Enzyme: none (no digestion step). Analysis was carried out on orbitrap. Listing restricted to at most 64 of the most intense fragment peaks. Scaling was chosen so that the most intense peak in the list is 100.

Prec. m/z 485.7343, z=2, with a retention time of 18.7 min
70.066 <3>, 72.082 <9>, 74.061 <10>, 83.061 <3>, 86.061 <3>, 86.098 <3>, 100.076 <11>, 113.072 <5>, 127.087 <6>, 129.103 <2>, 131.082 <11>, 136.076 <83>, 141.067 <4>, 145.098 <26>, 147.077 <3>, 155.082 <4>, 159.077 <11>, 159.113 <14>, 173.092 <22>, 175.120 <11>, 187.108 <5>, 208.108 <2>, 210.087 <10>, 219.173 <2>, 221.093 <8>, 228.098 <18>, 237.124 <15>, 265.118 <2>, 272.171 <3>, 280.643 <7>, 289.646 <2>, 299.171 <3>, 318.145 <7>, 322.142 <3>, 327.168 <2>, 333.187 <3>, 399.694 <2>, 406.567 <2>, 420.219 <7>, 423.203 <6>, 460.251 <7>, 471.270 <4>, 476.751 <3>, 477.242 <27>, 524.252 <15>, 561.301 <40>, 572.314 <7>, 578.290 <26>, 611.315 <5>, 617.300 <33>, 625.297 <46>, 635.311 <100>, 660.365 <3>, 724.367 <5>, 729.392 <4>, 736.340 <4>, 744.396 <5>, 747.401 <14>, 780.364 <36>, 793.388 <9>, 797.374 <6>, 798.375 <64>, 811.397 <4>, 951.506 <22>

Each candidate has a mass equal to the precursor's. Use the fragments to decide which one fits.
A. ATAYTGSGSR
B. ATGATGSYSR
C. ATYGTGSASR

Answer: C, ATYGTGSASR. Matched b and y ions by option: 4 for A, 4 for B and 10 for C.

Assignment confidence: 99%
Peak identities: 635.311 = y7; 136.076 = immonium Y; 798.375 = y8; 780.364 = y8-H2O; 617.300 = y7-H2O; 477.242 = y5; 145.098 = a2; 578.290 = y6; 173.092 = b2; 237.124 = TY-CO internal; 131.082 = GT-CO internal; 159.077 = GT internal; 175.120 = y1; 74.061 = immonium T; 221.093 = YG internal; 420.219 = y4; 280.643 = y6-H2O++; 318.145 = b3-H2O; 141.067 = GT-H2O internal; 155.082 = b2-H2O; 333.187 = y3; 322.142 = TYG internal; 265.118 = TY internal; 289.646 = y6++; 399.694 = y8++